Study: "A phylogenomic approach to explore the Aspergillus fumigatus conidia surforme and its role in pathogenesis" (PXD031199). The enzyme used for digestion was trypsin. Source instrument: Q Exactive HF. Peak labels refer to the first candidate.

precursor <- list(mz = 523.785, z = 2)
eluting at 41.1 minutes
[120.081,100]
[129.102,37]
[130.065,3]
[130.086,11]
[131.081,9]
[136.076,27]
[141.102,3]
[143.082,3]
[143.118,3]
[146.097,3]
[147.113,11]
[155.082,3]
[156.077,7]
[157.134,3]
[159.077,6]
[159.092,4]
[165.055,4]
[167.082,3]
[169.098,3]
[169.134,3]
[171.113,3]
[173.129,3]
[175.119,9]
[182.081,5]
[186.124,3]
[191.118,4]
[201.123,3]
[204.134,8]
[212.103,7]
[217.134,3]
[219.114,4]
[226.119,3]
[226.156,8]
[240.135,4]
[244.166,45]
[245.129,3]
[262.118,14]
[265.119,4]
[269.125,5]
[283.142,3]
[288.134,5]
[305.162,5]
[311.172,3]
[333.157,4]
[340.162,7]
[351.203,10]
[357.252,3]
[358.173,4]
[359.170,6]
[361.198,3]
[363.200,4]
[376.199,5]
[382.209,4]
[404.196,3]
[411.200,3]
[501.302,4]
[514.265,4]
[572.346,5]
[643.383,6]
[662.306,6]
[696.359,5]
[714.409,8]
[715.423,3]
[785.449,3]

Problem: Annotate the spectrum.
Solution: 147.113 = y1 +K; 244.166 = y2 +P; 357.252 = y3 +I; 501.302 = y5 +GS; 572.346 = y6 +A; 643.383 = y7 +A; 714.409 = y8 +A; 785.449 = y9 +A; 262.118 = b3 +GGF; 333.157 = b4 +A; 404.196 = b5 +A; 129.102 = y1-H2O; 130.086 = y1-NH3; 226.156 = y2-H2O; 305.162 = a4; 376.199 = a5; 143.082 = int(AA); 173.129 = int(SI-CO); 191.118 = int(FA-CO); 201.123 = int(SI); 219.114 = int(FA); 120.081 = F immonium

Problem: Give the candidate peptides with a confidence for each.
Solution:
  GGFAAAAGSIPK (confidence 0.99)

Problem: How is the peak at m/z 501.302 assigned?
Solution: m/z 501.302 is identified as y5, representing the last 5 residues (GSIPK), charge 1+.

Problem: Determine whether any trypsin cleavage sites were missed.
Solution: No missed cleavages.

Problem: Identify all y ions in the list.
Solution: y1, y2, y3, y5, y6, y7, y8 and y9.